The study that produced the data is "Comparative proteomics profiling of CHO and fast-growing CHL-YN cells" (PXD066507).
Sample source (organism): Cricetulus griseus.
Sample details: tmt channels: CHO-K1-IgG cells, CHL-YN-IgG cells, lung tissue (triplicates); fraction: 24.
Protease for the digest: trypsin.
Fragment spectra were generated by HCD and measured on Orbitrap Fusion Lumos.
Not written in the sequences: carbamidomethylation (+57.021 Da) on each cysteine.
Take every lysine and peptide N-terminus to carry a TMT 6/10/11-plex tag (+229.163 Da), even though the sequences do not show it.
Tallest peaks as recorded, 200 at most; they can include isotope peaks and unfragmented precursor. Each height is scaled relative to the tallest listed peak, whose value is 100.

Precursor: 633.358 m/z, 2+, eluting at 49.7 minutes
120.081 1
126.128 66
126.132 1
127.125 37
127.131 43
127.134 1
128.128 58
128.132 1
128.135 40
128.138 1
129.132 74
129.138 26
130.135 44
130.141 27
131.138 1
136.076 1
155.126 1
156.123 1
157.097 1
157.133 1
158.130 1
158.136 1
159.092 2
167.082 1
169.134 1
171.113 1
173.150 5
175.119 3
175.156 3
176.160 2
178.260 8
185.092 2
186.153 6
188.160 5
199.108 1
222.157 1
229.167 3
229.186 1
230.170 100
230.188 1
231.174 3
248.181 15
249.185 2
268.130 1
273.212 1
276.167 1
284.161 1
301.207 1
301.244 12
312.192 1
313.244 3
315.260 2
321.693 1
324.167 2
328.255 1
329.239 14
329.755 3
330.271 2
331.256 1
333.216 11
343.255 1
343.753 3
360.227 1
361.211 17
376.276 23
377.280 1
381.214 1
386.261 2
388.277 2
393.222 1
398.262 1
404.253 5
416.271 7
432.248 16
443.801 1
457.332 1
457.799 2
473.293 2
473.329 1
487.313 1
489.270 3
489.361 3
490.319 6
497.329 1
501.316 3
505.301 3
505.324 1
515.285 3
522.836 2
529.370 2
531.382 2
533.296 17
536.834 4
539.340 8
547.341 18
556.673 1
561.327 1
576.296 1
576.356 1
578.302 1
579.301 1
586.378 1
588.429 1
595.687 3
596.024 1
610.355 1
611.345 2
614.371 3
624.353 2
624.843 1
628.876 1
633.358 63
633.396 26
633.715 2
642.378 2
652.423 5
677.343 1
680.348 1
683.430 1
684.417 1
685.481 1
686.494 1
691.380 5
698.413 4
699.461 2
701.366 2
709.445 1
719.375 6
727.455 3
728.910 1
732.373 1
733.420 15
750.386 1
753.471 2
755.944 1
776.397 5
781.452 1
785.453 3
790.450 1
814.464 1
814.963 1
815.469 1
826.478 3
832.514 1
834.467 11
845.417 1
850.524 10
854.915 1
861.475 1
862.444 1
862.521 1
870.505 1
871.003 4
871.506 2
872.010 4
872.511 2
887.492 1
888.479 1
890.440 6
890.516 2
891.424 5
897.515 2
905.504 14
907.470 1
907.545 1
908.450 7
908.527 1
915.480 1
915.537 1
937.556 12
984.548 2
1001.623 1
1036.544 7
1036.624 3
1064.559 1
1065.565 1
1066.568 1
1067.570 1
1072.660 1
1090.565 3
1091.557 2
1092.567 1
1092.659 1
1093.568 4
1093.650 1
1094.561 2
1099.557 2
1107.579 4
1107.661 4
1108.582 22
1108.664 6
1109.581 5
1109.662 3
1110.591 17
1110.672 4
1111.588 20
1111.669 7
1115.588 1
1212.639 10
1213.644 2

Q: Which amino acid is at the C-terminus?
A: Lysine, symbol K.

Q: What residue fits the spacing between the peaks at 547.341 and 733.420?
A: Gap: 186.079 | Match: tryptophan (W) | Residue mass: 186.079

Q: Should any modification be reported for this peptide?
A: No, there is none to report.

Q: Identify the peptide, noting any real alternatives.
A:
* MATWGNK	secure, 99%

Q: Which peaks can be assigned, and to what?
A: 126.128 tag reporter, 126.132 tag reporter, 127.125 tag reporter, 127.131 tag reporter, 127.134 tag reporter, 128.128 tag reporter, 128.132 tag reporter, 128.135 tag reporter, 128.138 tag reporter, 129.132 tag reporter, 129.138 tag reporter, 130.135 tag reporter, 130.141 tag reporter, 131.138 tag reporter, 159.092 Imm-W, 230.170 whole tag, 231.174 whole tag M+1, 333.216 a1, 361.211 b1, 376.276 y1, 377.280 y1 M+1, 404.253 a2, 432.248 b2, 473.293 y2-NH3, 490.319 y2, 505.301 a3, 515.285 b3-H2O, 533.296 b3, 547.341 y3, 624.353 parent-H2O²⁺, 624.843 parent-NH3²⁺, 633.358 parent²⁺, 691.380 a4, 701.366 b4-H2O, 719.375 b4, 733.420 y4, 776.397 b5, 834.467 y5, 862.444 a6, 887.492 y6-H2O, 888.479 y6-NH3, 890.440 b6, 905.504 y6

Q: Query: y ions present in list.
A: y1, y2, y3, y4, y5 and y6.